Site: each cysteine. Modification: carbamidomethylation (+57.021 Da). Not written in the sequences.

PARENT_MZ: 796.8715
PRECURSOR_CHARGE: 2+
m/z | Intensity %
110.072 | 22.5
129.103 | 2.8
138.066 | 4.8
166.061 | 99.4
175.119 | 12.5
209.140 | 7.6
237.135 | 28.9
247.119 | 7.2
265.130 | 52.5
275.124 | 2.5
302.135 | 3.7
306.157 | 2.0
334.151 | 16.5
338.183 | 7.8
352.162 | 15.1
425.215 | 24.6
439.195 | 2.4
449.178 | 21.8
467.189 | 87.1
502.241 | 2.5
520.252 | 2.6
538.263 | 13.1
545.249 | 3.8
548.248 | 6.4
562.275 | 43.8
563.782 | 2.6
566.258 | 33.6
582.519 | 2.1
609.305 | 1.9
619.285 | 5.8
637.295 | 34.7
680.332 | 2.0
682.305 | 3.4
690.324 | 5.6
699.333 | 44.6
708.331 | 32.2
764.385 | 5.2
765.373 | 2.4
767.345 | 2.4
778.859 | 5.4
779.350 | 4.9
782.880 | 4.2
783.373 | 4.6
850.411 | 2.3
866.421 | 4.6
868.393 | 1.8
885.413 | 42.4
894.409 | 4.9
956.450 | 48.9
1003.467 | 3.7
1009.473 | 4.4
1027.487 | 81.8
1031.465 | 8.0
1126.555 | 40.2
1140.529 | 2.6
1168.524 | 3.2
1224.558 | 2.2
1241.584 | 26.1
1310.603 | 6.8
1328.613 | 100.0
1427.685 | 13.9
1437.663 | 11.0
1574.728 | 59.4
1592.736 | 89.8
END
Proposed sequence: (+27.99)-HVSDVAAWHHSYR
Chance of being right: 90%
PTMs: formylation on the N-terminus
Calculated mass: 1591.7280 Da
Bond coverage: 12 of 12
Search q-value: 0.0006
Source protein: Uncharacterized protein (SMACR_05559, A0A8S8ZTV1)
Taxon: Sordaria macrospora
Observed mass: 1591.728 Da
Fragment annotation:
1328.613 y11
166.061 b1
1592.736 precursor
467.189 b4
1027.487 y8
265.130 b2
956.450 y7
699.333 y5
562.275 y4
885.413 y6
1126.555 y9
637.295 b6
566.258 b5
708.331 b7
237.135 a2
1241.584 y10
425.215 y3
110.072 immonium H
449.178 b4-H2O
334.151 b3-H2O
352.162 b3
1427.685 y12
538.263 a5
175.119 y1
1031.465 b9
338.183 y2
247.119 b2-H2O
1310.603 y11-H2O
548.248 b5-H2O
619.285 b6-H2O
690.324 b7-H2O
894.409 b8
138.066 a1
866.421 a8
1009.473 y8-H2O
545.249 y4-NH3
302.135 internal-VSD
682.305 y5-NH3
1168.524 b10
563.782 y9++
1140.529 a10
275.124 internal-HH
439.195 a4
1224.558 y10-NH3
609.305 a6
868.393 y6-NH3

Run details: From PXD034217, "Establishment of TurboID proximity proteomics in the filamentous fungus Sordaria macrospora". The sample was prepared from Sordaria macrospora. Sample conditions: material: mycelium; medium: Sordaria Westergaard's medium with 50 nM biotin and 40 mg/L arginine; time: 4 days growth; treatment: biotin boost 10 µM, 30 min; extract: biotin affinity purification (Strep-Tactin). The protein sample was treated with trypsin for digestion. Source instrument: Q Exactive HF. Charge deconvolution was applied to those fragments whose charge was readable.